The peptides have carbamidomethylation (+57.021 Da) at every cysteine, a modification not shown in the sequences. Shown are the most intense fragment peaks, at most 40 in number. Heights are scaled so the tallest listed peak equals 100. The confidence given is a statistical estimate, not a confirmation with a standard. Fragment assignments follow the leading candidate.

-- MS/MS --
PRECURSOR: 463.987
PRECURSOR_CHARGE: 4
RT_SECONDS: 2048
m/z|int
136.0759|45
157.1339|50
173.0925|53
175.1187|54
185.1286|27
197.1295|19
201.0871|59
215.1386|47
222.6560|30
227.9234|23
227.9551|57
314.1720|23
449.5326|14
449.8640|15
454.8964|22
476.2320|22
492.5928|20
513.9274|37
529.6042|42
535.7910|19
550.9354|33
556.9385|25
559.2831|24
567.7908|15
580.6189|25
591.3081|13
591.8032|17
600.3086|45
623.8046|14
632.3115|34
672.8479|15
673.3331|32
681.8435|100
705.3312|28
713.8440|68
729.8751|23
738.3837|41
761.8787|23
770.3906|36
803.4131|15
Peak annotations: 681.8435 -> y10-CH4SO++; 713.8440 -> y10++; 201.0871 -> internal-AE; 175.1187 -> y1; 173.0925 -> internal-AE-CO; 157.1339 -> a2; 136.0759 -> imm. Y; 600.3086 -> y9-CH4SO++; 738.3837 -> y11-CH4SO++; 513.9274 -> y11+++; 770.3906 -> y11++; 632.3115 -> y9++; 222.6560 -> y3++; 705.3312 -> y10-NH3++; 185.1286 -> b2; 580.6189 -> y13+++; 556.9385 -> y12+++; 559.2831 -> y8-NH3++; 314.1720 -> b3; 761.8787 -> y11-NH3++; 476.2320 -> y10+++; 535.7910 -> y8-CH4SO++; 567.7908 -> y8++; 623.8046 -> y9-NH3++
Possible sequences:
1) IAELYEEEM[+15.9949]RELRR	0.99
Molecular formula: C78H129N23O27S; Explained intensity: 69%; Bonds covered: 8 of 13; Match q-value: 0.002

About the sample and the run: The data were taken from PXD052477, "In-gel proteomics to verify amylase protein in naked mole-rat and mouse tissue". Species in the dataset: Mus musculus and Heterocephalus glaber. The study asks how naked mole-rat hearts handle glycogen under anoxia and whether amylase protein is present in naked mole-rat and mouse organs. Heart, liver and brain homogenates from both species were separated by SDS-PAGE, and bands in the expected amylase size ranges were excised and analysed by proteomics to verify amylase. Conditions of this sample: extract: in-gel tryptic digest. The digest was prepared with trypsin. Instrument used: Orbitrap Exploris 480. Fragmentation used: HCD.